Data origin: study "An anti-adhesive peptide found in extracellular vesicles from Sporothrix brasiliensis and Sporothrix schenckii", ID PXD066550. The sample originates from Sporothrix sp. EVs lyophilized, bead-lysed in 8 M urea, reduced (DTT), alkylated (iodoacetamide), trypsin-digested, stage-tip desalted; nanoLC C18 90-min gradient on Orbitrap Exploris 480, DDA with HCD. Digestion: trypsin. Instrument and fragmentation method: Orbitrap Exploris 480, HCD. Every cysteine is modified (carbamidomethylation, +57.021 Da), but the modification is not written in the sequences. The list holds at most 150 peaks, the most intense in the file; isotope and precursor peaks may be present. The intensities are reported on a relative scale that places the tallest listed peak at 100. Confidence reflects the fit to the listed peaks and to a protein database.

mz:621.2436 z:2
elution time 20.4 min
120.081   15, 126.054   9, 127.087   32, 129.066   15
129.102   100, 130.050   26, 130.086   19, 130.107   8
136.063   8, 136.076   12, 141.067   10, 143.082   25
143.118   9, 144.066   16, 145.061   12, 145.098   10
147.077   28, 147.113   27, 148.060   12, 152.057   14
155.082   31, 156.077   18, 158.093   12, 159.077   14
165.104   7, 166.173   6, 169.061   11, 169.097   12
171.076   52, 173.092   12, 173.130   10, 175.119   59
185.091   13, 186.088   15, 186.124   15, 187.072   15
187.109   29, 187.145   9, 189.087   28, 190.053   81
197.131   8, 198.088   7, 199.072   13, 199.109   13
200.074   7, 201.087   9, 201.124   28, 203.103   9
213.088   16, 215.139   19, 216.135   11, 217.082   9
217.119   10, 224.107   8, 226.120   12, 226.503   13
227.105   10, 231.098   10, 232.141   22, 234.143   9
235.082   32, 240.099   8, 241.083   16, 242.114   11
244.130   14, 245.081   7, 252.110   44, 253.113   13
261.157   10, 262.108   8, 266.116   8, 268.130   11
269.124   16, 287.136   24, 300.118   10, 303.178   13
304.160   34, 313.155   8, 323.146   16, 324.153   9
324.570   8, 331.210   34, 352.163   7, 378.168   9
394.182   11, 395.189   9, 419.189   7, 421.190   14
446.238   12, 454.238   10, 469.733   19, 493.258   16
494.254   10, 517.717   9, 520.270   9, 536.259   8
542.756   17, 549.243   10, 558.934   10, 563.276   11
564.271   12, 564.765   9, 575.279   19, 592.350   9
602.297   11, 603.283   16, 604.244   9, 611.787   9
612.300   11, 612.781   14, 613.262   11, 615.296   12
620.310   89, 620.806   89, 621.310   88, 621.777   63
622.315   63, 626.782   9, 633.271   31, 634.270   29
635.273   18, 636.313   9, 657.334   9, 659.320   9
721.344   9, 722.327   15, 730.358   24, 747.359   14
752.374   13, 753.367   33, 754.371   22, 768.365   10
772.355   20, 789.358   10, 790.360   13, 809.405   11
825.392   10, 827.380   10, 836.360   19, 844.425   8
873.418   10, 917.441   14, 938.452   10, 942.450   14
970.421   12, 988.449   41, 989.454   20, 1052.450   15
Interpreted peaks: y1 +R at 175.119, y2 +G at 232.141, y3 +V at 331.210, y4 +D at 446.238, y5 +E at 575.279, y6 +M(ox) at 722.327, y7 +N at 836.360, y9 +DT at 1052.450, b1 +(ac)-M(ox) at 190.053, y1-NH3 at 158.093, y9-H2O 2+ at 517.717, b2-CH4SO at 241.083
Top candidate: (ac)-M(ox)DTNM(ox)EDVGR
Estimated probability: 0.99
Competing matches: none close
Elemental formula: C46H76N14O22S2
Calculated monoisotopic mass: 1240.4700 Da
Explained intensity: 12%
Bonds covered: 8 of 9
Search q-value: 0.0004
Neutral mass: 1240.473 Da